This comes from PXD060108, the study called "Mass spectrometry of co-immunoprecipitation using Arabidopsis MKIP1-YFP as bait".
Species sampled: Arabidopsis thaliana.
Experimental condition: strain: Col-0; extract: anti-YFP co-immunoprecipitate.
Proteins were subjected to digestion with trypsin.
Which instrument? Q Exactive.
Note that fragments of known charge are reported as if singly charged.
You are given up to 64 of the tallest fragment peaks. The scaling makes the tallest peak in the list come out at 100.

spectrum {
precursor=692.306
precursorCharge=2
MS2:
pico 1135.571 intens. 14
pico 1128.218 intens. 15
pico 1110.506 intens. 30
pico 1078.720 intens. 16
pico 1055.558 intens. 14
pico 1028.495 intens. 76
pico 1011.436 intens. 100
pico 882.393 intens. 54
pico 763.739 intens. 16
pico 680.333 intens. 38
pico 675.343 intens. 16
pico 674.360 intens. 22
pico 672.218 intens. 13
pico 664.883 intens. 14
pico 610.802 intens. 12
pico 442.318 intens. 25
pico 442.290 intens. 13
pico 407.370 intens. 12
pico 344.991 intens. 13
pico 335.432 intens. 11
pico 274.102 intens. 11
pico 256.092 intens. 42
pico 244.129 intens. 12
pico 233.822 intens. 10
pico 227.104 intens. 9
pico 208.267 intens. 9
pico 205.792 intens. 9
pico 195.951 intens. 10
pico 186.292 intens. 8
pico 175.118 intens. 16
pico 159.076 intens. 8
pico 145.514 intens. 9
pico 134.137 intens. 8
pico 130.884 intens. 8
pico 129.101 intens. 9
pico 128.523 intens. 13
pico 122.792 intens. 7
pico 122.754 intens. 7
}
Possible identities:
#1 GESVESDINYDR | highly likely
PTMs: none; Cleavages seen: 5 of 11
Peak annotations:
a_2 159.08
y_1 175.12
b_3-H2O 256.09
b_3 274.10
y_5 680.33
y_7 882.39
y_8 1011.44
y_9 1110.51